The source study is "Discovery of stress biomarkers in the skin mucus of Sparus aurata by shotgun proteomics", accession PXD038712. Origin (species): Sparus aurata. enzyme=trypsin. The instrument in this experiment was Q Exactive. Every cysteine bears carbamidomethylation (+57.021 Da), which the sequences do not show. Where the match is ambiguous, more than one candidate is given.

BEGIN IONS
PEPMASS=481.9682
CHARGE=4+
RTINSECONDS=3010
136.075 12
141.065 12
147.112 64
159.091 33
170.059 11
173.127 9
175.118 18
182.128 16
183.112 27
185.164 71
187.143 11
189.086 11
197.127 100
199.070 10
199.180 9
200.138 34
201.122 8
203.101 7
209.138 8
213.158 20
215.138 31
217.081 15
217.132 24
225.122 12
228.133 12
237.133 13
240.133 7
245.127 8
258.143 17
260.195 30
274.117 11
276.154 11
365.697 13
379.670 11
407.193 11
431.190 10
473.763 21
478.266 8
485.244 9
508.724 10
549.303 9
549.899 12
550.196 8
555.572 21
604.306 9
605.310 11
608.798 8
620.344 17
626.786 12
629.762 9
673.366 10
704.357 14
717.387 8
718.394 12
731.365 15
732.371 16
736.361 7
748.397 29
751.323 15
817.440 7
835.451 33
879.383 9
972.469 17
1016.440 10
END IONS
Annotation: y1 147.112; imm W 159.091; a2 215.138; b2-H2O 225.122; y2-H2O 258.143; y2 276.154; y3 407.193; y7-H2O^2 431.190; y8^2 508.724; y10^2 626.786; y6 751.323; y7 879.383; y8 1016.440
Sequences that fit:
1. ELEDWHVHQSEQMEK, 99%
PTMs: none | Calculated mass: 1923.8421 Da | Bond coverage: 7 of 14 | Protein match: Clathrin light chain (CLTB, A0A671URV8) | Protein's organism: Sparus aurata | Order not shown by the fragments: E1-W5, H6-V7, S10-Q12